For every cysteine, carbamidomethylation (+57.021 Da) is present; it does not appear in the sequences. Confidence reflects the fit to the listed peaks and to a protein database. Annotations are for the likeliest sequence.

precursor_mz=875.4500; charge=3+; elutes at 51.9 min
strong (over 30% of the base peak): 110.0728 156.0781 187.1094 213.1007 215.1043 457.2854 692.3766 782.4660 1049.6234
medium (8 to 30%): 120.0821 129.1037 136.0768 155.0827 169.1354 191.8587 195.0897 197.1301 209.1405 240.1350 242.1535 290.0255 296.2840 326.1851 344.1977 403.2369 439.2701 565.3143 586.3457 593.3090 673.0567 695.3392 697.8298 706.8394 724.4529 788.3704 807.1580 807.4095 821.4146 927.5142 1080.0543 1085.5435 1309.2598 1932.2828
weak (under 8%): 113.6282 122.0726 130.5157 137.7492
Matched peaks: 156.0781 = y1, 213.1007 = y2, 326.1851 = y3, 439.2701 = y4, 586.3457 = y5, 782.4660 = y7, 1049.6234 = y10, 215.1043 = b2, 593.3090 = b5, 692.3766 = b6, 807.4095 = b7, 706.8394 = b12++, 788.3704 = b13++, 195.0897 = y2-H2O, 697.8298 = b12-H2O++, 187.1094 = a2, 565.3143 = a5, 155.0827 = int. PG, 169.1354 = int. PV-CO, 197.1301 = int. PV, 242.1535 = int. LQ, 344.1977 = int. PVF, 457.2854 = int. LPVF, 110.0728 = imm H, 120.0821 = imm F, 136.0768 = imm Y
Likeliest peptide: DVLQHVDSM[Oxidation]QKDYPGLPVFLLGH (prob. 99%)
Modifications: oxidation on M9
Calculated mass: 2623.3105 Da
Precursor mass error: +6.7 ppm
Cleavages seen: 12 of 22
Organism: Homo sapiens

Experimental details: organism=Homo sapiens. Peptide fragmentation: HCD.